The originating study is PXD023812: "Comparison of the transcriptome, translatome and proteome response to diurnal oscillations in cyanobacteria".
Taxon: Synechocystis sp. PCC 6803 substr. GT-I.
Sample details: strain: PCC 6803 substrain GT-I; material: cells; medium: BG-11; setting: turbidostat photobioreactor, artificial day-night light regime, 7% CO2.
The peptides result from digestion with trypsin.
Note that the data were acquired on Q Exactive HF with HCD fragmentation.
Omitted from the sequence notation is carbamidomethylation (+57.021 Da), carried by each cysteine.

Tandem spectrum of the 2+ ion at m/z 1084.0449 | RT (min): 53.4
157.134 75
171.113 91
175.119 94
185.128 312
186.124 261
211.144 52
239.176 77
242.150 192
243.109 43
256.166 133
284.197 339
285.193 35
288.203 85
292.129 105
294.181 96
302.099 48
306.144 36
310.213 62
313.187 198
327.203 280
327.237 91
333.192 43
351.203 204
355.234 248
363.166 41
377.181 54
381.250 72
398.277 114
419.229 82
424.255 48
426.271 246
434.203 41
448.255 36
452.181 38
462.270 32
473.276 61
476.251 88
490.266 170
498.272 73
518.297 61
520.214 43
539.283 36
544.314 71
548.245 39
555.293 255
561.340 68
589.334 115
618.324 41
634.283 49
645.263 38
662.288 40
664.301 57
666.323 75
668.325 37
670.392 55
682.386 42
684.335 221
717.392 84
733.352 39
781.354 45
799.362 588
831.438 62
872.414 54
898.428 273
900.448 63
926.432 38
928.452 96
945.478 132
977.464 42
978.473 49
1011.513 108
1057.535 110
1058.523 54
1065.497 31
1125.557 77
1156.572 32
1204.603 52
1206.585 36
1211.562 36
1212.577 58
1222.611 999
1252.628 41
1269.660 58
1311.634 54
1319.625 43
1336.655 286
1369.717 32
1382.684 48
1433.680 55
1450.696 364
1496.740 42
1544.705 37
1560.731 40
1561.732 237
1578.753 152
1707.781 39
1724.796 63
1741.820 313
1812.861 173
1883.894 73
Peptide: LAVAAYQNNPNLVDEGFGKF
Match confidence: 0.99
Modified residues: none | Formula: C99H147N25O30 | Theoretical neutral mass: 2166.0746 Da | Cleavages seen: 17 of 19 | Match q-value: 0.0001 | Measured neutral mass: 2166.075 Da | Residues whose order the peaks leave open: L1-A2, K19-F20
What each peak is:
- a2, 157.134
- AV internal, 171.113
- b2, 185.128
- GK internal, 186.124
- AVA internal, 242.150
- QN internal, 243.109
- b3, 284.197
- YQ internal, 292.129
- y2, 294.181
- DEG internal, 302.099
- AAY internal, 306.144
- AVAA internal, 313.187
- NLV internal, 327.203
- a4, 327.237
- y3-H2O, 333.192
- y3, 351.203
- b4, 355.234
- AYQ internal, 363.166
- a5, 398.277
- PNLV internal, 424.255
- b5, 426.271
- AAYQ internal, 434.203
- y4, 498.272
- YQNN internal, 520.214
- PNLVD internal, 539.283
- y5, 555.293
- a6, 561.340
- b6, 589.334
- y6-H2O, 666.323
- PNLVDE internal, 668.325
- y6, 684.335
- b7, 717.392
- y7-H2O, 781.354
- y7, 799.362
- b8, 831.438
- y8, 898.428
- b9-NH3, 928.452
- b9, 945.478
- y9, 1011.513
- y10, 1125.557
- b11, 1156.572
- y11-H2O, 1204.603
- y11, 1222.611
- b12-NH3, 1252.628
- b12, 1269.660
- y12-NH3, 1319.625
- y12, 1336.655
- y13-NH3, 1433.680
- y13, 1450.696
- y14-H2O, 1560.731
- y14-NH3, 1561.732
- y14, 1578.753
- y15-NH3, 1724.796
- y15, 1741.820
- y16, 1812.861
- y17, 1883.894